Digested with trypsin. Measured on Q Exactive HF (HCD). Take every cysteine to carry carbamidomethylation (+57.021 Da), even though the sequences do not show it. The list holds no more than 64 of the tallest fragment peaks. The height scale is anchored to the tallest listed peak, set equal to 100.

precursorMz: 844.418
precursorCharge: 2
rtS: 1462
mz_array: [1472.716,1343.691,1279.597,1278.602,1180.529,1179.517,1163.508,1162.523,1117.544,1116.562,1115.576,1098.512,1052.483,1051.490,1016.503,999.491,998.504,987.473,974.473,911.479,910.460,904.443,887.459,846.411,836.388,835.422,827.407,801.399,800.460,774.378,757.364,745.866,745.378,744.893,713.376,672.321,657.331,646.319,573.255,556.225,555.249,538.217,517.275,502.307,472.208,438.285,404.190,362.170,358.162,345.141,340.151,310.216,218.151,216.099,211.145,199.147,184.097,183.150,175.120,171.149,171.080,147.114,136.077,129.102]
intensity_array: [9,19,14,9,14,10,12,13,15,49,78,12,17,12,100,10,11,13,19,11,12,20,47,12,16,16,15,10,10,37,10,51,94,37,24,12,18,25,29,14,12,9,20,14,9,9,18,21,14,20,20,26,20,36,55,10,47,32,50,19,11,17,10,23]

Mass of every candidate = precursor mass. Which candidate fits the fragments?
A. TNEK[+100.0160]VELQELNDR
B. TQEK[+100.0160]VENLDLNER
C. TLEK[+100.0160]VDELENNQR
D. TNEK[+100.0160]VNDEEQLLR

A = TNEK[+100.0160]VELQELNDR. Ion types: b and y; matched: 15 for A, 3 for B, 2 for C and 10 for D.

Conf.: 0.90
Ions assigned: 175.120 [y1]; 216.099 [b2]; 345.141 [b3]; 404.190 [y3]; 472.208 [internal NEK[+100.0160]]; 517.275 [y4]; 555.249 [b4-H2O]; 556.225 [b4-NH3]; 573.255 [b4]; 646.319 [y5]; 672.321 [b5]; 757.364 [b12++]; 774.378 [y6]; 887.459 [y7]; 998.504 [y8-H2O]; 999.491 [y8-NH3]; 1016.503 [y8]; 1115.576 [y9]; 1343.691 [y10]; 1472.716 [y11]